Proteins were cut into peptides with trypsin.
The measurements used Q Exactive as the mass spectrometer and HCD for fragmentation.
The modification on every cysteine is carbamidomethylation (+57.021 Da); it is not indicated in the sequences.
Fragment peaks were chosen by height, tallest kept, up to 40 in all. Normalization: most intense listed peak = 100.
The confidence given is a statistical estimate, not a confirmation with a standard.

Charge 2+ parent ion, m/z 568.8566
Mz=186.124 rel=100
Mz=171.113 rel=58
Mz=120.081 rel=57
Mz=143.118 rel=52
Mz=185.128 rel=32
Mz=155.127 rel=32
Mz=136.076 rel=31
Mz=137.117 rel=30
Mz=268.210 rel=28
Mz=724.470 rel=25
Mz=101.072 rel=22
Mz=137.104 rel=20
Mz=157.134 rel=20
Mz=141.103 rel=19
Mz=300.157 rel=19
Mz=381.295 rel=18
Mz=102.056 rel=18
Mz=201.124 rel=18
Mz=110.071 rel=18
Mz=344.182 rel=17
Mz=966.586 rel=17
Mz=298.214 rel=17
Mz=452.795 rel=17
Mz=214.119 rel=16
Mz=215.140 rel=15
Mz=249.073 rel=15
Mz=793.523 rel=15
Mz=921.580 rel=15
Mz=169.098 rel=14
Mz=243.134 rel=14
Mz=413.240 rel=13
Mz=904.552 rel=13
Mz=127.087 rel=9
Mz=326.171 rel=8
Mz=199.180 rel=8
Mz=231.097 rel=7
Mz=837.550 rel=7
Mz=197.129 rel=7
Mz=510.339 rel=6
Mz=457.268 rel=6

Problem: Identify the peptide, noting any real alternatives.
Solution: VAEITELILK[Label:13C(6)15N(2)] (confidence 98%)

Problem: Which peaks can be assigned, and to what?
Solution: 155.127 -> y1 | 268.210 -> y2 | 381.295 -> y3 | 724.470 -> y6 | 837.550 -> y7 | 966.586 -> y8 | 171.113 -> b2 | 300.157 -> b3 | 413.240 -> b4 | 137.117 -> y1-H2O | 143.118 -> a2 | 326.171 -> int. EIT-H2O | 344.182 -> int. EIT | 457.268 -> int. ITEL | 102.056 -> E immonium

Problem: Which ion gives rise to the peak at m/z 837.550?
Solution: m/z 837.550 is due to y7, that is, the last 7 residues (ITELILK), charge 1+.

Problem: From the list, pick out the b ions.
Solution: b2, b3 and b4.

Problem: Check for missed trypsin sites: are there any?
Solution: None present.